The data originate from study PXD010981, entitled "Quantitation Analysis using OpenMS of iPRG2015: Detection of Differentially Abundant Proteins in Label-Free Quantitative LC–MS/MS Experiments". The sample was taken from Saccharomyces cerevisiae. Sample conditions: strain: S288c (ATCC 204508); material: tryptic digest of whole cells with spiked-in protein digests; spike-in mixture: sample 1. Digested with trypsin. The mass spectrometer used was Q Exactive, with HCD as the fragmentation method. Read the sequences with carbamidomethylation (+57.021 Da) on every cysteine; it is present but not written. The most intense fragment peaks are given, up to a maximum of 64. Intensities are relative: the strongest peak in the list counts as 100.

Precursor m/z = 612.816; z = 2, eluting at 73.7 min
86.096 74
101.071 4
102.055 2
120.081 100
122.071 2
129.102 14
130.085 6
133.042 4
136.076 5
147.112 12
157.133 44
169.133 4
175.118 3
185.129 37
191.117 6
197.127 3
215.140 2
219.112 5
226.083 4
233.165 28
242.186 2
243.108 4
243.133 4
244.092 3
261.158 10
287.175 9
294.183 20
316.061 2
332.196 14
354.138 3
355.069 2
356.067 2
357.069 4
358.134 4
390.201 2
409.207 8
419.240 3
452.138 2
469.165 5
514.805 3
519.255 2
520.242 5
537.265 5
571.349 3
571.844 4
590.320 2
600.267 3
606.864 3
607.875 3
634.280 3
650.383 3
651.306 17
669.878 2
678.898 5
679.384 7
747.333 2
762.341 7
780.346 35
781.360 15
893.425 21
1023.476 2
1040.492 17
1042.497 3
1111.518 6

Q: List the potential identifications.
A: LAFLENQDFK
ID confidence: firm
Close rivals: none

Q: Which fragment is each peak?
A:
120.081: immonium F
86.096: immonium L/I
157.133: a2
185.129: b2
780.346: y6
233.165: internal FL-CO
893.425: y7
294.183: y2
1040.492: y8
651.306: y5
332.196: b3
129.102: y1-H2O
147.112: y1
261.158: internal FL
409.207: y3
762.341: y6-H2O
191.117: internal AF-CO
130.085: y1-NH3
219.112: internal AF
537.265: y4
520.242: y4-NH3
358.134: internal NQD
226.083: internal EN-H2O
101.071: immonium Q
243.133: internal LE
243.108: internal NQ
634.280: y5-NH3
244.092: internal EN
519.255: y4-H2O
390.201: internal FLE
102.055: immonium E
1023.476: y8-NH3
215.140: internal LE-CO

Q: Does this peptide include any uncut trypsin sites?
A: No.

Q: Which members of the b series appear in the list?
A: b2 and b3.